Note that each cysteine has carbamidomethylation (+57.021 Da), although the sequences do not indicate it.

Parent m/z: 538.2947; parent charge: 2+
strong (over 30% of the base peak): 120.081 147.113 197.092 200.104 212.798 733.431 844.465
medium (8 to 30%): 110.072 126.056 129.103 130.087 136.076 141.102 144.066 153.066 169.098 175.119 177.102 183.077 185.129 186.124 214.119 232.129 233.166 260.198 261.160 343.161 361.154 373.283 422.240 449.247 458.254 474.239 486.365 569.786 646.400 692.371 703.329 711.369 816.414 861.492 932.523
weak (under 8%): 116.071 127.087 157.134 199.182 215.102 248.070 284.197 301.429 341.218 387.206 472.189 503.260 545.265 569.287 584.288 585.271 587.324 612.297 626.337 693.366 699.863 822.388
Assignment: (+42.01)-TAQSCILIK (0.99)
Molecular formula: C46H82N12O15S
Calculated monoisotopic mass: 1074.5743 Da
Precursor mass error: +0.5 ppm
Intensity explained: 55%
From protein: Dihydropyrimidinase (dpys, B1H1J6)
Taxon: Danio rerio
Explained peaks: {"116.071": "a1", "129.103": "y1-H2O", "130.087": "y1-NH3", "144.066": "b1", "147.113": "y1", "197.092": "b2-H2O", "200.104": "internal AQ", "215.102": "b2", "248.070": "internal SC", "260.198": "y2", "343.161": "b3", "361.154": "internal SCI", "373.283": "y3", "387.206": "internal CIL", "422.240": "y7-H2O(2+)", "458.254": "y8-NH3(2+)", "474.239": "internal SCIL", "486.365": "y4", "646.400": "y5", "733.431": "y6", "844.465": "y7-NH3", "861.492": "y7", "932.523": "y8"}

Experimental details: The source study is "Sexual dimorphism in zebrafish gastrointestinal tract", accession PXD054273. Organism(s): Danio rerio. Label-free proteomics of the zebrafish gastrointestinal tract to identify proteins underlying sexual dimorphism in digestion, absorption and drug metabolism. Sample conditions: material: gastrointestinal tract. The protease used was trypsin. Instrument: Q Exactive HF (fragmentation by HCD).